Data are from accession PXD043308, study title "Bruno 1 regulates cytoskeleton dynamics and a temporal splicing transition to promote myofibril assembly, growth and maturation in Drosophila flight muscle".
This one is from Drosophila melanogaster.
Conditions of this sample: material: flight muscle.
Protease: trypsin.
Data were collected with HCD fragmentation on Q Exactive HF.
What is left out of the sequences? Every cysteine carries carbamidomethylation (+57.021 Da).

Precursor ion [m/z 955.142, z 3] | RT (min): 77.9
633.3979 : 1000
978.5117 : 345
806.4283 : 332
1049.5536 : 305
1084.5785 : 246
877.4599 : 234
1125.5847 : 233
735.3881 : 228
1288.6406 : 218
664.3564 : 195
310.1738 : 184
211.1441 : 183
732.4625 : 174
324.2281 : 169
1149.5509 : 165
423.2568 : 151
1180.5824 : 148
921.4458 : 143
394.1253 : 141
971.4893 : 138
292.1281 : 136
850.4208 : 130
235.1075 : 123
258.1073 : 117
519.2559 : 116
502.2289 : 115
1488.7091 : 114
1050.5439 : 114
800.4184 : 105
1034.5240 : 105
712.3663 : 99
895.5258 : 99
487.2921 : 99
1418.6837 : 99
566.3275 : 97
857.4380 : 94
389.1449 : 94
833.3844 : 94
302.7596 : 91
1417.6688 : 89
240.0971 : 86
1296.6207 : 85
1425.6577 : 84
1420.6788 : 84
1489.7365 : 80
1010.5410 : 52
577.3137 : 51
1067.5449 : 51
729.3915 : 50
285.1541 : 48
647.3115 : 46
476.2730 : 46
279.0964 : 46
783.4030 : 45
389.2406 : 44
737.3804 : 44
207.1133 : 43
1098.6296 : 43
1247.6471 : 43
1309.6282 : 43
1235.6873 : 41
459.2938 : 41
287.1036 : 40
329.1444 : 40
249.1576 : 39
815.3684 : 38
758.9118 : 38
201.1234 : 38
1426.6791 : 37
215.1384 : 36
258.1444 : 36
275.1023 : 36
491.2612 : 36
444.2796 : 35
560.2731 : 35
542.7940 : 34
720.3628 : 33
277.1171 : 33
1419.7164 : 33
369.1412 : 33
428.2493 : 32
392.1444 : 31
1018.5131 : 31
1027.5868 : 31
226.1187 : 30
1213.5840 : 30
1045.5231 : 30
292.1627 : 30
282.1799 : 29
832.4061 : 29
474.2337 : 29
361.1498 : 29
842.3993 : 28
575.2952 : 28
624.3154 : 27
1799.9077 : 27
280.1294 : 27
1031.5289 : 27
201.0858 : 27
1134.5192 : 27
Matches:
1. YALGNPIAGNLYQAEYDDYVPILYK (prob. 0.99)
Modifications: none
Molecular formula: C135H195N29O40
Calculated mass: 2862.4116 Da
Intensity explained: 46%
Cleavages seen: 18 of 24
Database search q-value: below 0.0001
Protein: GH25425p (Dmel\CG6180, Q9VK60)
Neutral mass: 2862.404 Da
Order not fixed by the main ion series: Y1-A2, L3-N5, P6-I7, P21-I22, Y24-K25
Fragment matches: a2+ 207.11, b2+ 235.11, internal-PIA 282.18, internal-LGN 285.15, y2-H2O+ 292.16, y2+ 310.17, internal-PIL 324.23, internal-QAE 329.14, internal-YDD 394.13, y3+ 423.26, internal-PILY 487.29, a5+ 491.26, b5-NH3+ 502.23, b5+ 519.26, internal-PIAGNL 566.33, y5+ 633.40, b7-NH3+ 712.37, b7+ 729.39, y6+ 732.46, b8-NH3+ 783.40, b8+ 800.42, b9+ 857.44, y7+ 895.53, b10+ 971.49, y8+ 1010.54, b11-NH3+ 1067.54, b11+ 1084.58, y9+ 1125.58, b12+ 1247.65, y10+ 1288.64, y11+ 1417.67, y11+ M+1 1418.68, y12+ 1488.71